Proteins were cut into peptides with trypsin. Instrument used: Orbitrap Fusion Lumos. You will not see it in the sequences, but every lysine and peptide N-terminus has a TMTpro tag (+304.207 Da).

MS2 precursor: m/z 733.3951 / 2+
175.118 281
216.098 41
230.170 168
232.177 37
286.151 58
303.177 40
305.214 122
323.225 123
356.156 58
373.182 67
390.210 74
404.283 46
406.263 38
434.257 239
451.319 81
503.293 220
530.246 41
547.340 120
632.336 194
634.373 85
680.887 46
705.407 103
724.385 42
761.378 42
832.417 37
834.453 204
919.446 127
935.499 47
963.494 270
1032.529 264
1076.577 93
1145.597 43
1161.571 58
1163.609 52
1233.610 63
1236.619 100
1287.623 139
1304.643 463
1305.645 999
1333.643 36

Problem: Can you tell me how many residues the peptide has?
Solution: 10 residues long.

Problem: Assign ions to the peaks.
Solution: y1 (175.118), b6 (963.494), y9 (1032.529), b1 (434.257), y4 (503.293), b5 (834.453), y5 (632.336), y8 (919.446), tag ion (305.214), b2 (547.340), b4 (705.407), b7 (1076.577), b3 (634.373), y3 (390.210), y3-NH3 (373.182), y2-NH3 (286.151), b8 (1163.609), a6 (935.499), b8-H2O (1145.597), prec-H2O^2+ (724.385), y6 (761.378), int. SQ (216.098), y2 (303.177), a1 (406.263), y7 (832.417)

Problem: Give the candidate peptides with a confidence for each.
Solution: ELSAEELSQR (confidence 99%)

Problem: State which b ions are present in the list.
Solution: b1, b2, b3, b4, b5, b6, b7 and b8.

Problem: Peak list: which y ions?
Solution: y1, y2, y3, y4, y5, y6, y7, y8 and y9.

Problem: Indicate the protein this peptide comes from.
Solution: Eukaryotic translation initiation factor 4 gamma 3 (Eif4g3, Q80XI3), residues 1414 to 1423.

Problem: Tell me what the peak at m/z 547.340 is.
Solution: The ion at m/z 547.340 is b2, corresponding to the first 2 residues (EL), charge 1+.